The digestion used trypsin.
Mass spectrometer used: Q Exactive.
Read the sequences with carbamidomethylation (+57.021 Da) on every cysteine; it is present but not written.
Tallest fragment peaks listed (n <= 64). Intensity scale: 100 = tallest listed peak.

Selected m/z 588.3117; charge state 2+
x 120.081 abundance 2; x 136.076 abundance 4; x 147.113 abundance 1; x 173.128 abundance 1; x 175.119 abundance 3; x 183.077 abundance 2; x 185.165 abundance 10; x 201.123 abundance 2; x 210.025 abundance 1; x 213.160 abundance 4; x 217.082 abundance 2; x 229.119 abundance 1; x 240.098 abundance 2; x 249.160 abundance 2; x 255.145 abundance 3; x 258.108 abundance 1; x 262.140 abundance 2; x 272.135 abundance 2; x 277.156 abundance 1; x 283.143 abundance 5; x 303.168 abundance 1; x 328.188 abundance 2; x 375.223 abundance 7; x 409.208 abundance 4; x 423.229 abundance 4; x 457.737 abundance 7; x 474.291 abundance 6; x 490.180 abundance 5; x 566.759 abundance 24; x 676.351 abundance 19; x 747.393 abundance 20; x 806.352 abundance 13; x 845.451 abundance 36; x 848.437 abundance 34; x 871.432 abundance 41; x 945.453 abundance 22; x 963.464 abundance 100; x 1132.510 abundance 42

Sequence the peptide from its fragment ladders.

The uncharged mass of the precursor at m/z 588.3117 (2+) is 1174.609 Da.

y ions, from the C-terminus, starting at water plus a proton (19.018):
y1 147.113: +128.095 = K
y2 262.140: +115.027 = D
y3 375.223: +113.083 = L/I
y4 474.291: +99.068 = V
y6 676.351: +202.060 = a gap (could be A + M, or D + S, in either order)
y7 747.393: +71.042 = A
y8 848.437: +101.044 = T
y9 963.464: +115.027 = D
Intact peptide (MH+) less the final y ion: 212.15 = a gap (could be L/I + V, in either order)

b-ion series, N-terminus onward, starting at 1.007 (a proton):
b2 213.160: +212.153 = a gap (could be L/I + V, in either order)
b3 328.188: +115.028 = D

Putting the steps together: [gap 212.153]DTA[gap 202.060]VLDK. This is not a full sequence. Each L may be isoleucine.

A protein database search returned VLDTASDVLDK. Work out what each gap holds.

VL weighs 212.152, for the gap of 212.153.
SD weighs 202.059, for the gap of 202.060.
The peptide's calculated mass is 1174.608 Da.

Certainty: 99%
Identified fragments:
mz,ion
147.113,y1
185.165,a2
201.123,LD-CO internal
213.160,b2
217.082,DT internal
229.119,LD internal
262.140,y2
328.188,b3
375.223,y3
474.291,y4
676.351,y6
747.393,y7
848.437,y8
945.453,y9-H2O
963.464,y9